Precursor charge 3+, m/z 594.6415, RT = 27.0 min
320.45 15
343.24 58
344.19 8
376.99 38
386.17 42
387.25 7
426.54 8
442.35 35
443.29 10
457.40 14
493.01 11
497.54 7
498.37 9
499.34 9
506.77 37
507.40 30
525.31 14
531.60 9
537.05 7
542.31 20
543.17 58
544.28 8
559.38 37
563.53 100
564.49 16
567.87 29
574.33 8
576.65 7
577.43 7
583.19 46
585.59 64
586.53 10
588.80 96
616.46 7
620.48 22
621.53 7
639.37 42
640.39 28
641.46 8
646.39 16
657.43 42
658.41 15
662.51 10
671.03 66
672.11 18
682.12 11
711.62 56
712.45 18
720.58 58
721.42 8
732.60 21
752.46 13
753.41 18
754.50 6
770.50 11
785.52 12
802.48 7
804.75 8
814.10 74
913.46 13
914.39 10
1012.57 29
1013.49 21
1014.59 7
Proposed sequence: ATHVC(+57.02)SAWVLNTVPAR
Assignment confidence: 90%
Other contenders: none in contention
Mods: carbamidomethylation on C5; Elemental formula: C78H124N24O22S; Backbone bonds with an ion: 7 of 15; Residues the ladder does not order: A1-W8, P14-A15
Peak assignments: 343.24 (y3); 442.35 (y4); 443.29 (y4 M+1); 457.40 (b8(2+)); 506.77 (b9(2+)); 563.53 (b10(2+)); 588.80 (precursor-18(3+)); 620.48 (b11(2+)); 657.43 (y6); 658.41 (y6 M+1); 671.03 (b12(2+)); 720.58 (b13(2+)); 752.46 (y7-18); 770.50 (y7); 804.75 (b15(2+)); 913.46 (b8); 1012.57 (b9); 1013.49 (b9 M+1)

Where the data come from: Sample source (organism): Eubacterium limosum. Sample details: strain: ATCC 8486; material: cells; medium: defined medium with 50 mM proline betaine; treatment: growth substrate proline betaine. The protease used was trypsin. The measurements were made on Orbitrap Fusion. MS2 resolution: low (0.5 m/z tolerance).